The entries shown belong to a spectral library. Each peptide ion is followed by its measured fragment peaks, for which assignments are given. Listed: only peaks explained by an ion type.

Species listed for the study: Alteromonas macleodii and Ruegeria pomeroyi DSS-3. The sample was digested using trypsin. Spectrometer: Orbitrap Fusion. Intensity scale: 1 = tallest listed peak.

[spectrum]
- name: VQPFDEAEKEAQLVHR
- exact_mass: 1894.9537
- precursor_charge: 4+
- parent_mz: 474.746
mass/charge|Abundance|assignment
158.092|0.11|y1-NH3+
175.119|1.00|y1+
200.139|0.13|a2+
211.107|0.43|b2-NH3+
228.134|0.50|b2+
295.151|0.10|y2-NH3+
312.178|0.42|y2+
316.113|0.16|internal DEA
325.187|0.11|b3+
360.155|0.25|internal PFD
392.143|0.10|internal FDE
411.245|0.40|y3+
490.787|0.12|y8++
524.330|0.35|y4+
555.307|0.11|y9++
556.948|0.12|y14+++
590.828|0.18|y10++
646.335|0.09|y11-H2O++
652.389|0.27|y5+
655.346|0.15|y11++
689.277|0.10|internal PFDEAE
704.351|0.11|y12-NH3++
712.860|0.44|y12++
723.427|0.46|y6+
786.392|0.31|y13++
852.469|0.52|y7+
980.560|0.18|y8+
1109.616|0.13|y9+
Confidence: almost certain, 99%